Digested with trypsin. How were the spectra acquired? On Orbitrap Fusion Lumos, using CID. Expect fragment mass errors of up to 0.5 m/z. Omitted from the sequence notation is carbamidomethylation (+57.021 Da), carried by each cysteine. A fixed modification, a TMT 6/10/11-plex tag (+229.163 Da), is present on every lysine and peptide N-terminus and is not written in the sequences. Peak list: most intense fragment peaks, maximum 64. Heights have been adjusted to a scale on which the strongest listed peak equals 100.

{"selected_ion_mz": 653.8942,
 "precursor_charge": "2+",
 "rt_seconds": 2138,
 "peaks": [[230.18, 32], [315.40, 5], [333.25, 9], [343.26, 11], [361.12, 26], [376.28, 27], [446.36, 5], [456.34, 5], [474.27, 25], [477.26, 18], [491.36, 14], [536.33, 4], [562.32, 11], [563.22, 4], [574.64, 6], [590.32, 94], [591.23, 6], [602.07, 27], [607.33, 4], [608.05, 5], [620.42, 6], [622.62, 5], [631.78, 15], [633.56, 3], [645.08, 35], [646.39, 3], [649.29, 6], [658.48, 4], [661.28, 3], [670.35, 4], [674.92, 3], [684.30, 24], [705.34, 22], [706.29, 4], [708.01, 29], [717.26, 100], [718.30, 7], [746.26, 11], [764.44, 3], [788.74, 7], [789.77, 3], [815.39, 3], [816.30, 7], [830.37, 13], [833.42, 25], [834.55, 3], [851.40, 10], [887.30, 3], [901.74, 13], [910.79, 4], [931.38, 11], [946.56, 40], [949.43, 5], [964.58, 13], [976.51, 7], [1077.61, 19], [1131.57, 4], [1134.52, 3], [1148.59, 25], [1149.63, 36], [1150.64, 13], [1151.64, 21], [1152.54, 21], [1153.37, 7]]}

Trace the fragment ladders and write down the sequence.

Precursor (2+) at m/z 653.8942: neutral mass 1305.774 Da.

y ions: C-terminus first, starting mass water plus a proton (19.018):
y1 376.28: +357.26 = K(+229.16)
y2 477.26: +100.98 = T
y3 590.32: +113.06 = L/I
y4 705.34: +115.02 = D
y5 833.42: +128.08 = Q
y6 946.56: +113.14 = L/I
Going from the last y ion to the whole peptide (MH+): 360.22 = M with the terminal +229.16

With a proton (1.007) as the starting point, the b ladder from the N-terminus reads:
b1 361.12: +360.11 = M with the terminal +229.16
b2 474.27: +113.15 = L/I
b4 717.26: +242.99 = a gap, perhaps D + Q, or E + N, or G + W, or R + S
b5 830.37: +113.11 = L/I
b6 931.38: +101.01 = T
Step from the final b ion to the whole peptide (MH+ - H2O): 357.39 = K(+229.16)

Assigned peptide MLQDLTK, theoretical mass 1305.773 Da. The mass differences alone cannot distinguish L from I.

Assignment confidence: very high, 99%
Peak assignments: {"a1": 333.25, "b1": 361.12, "y1": 376.28, "a2": 446.36, "b2-H2O": 456.34, "b2": 474.27, "y2": 477.26, "y3": 590.32, "y3+i": 591.23, "precursor-H2O^2": 645.08, "y4": 705.34, "y4+i": 706.29, "b4": 717.26, "b4+i": 718.30, "y5-H2O": 815.39, "y5-NH3": 816.30, "b5": 830.37, "y5": 833.42, "y5+i": 834.55, "b6": 931.38, "y6": 946.56}